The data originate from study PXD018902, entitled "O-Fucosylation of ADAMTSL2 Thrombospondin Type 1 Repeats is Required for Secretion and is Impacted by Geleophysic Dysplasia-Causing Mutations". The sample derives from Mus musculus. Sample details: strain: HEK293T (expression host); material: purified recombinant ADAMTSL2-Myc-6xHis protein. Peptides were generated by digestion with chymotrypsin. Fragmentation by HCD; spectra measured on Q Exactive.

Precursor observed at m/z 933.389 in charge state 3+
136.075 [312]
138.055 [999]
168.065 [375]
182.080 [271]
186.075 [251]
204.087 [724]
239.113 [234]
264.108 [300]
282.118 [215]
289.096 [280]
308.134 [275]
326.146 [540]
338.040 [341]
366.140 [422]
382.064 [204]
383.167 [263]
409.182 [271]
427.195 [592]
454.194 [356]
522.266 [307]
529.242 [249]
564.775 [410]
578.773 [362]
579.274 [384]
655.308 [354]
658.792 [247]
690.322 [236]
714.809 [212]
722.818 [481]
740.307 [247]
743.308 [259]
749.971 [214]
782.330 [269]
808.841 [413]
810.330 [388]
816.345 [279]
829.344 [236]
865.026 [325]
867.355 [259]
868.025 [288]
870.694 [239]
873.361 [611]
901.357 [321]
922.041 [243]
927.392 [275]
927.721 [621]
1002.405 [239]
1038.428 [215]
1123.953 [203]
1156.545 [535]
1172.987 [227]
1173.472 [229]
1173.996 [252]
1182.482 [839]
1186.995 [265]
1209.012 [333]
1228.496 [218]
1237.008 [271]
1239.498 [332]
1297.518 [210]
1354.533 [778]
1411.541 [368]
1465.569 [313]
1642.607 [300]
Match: STHTLDK[+57.0215]C[+57.0215]GVC[+57.0215]QGDGSSC[+57.0215]THVTGNY [likely]
Neutral mass: 2797.145 Da
Annotation:
136.075 [312] <imm. Y>
138.055 [999] <n/a>
168.065 [375] <n/a>
182.080 [271] <y1+>
186.075 [251] <n/a>
204.087 [724] <n/a>
239.113 [234] <int TH>
264.108 [300] <n/a>
282.118 [215] <n/a>
289.096 [280] <int C[+57.0215]Q>
308.134 [275] <b3-H2O+>
326.146 [540] <b3+>
338.040 [341] <n/a>
366.140 [422] <n/a>
382.064 [204] <n/a>
383.167 [263] <n/a>
409.182 [271] <b4-H2O+>
427.195 [592] <b4+>
454.194 [356] <y4+>
522.266 [307] <b5-H2O+>
529.242 [249] <b9++>
564.775 [410] <n/a>
578.773 [362] <b10++>
579.274 [384] <b10++ 13C>
655.308 [354] <b6+>
658.792 [247] <b11++>
690.322 [236] <y6+>
714.809 [212] <n/a>
722.818 [481] <b12++>
740.307 [247] <n/a>
743.308 [259] <n/a>
749.971 [214] <n/a>
782.330 [269] <n/a>
808.841 [413] <b14++>
810.330 [388] <n/a>
816.345 [279] <n/a>
829.344 [236] <n/a>
865.026 [325] <n/a>
867.355 [259] <n/a>
868.025 [288] <n/a>
870.694 [239] <y23+++>
873.361 [611] <n/a>
901.357 [321] <n/a>
922.041 [243] <n/a>
927.392 [275] <precursor-H2O+++>
927.721 [621] <precursor-NH3+++>
1002.405 [239] <n/a>
1038.428 [215] <y9+>
1123.953 [203] <n/a>
1156.545 [535] <b10+>
1172.987 [227] <b21++>
1173.472 [229] <n/a>
1173.996 [252] <n/a>
1182.482 [839] <y11+>
1186.995 [265] <n/a>
1209.012 [333] <n/a>
1228.496 [218] <y22-NH3++>
1237.008 [271] <y22++>
1239.498 [332] <n/a>
1297.518 [210] <y12+>
1354.533 [778] <y13+>
1411.541 [368] <n/a>
1465.569 [313] <y14-NH3+>
1642.607 [300] <y15+>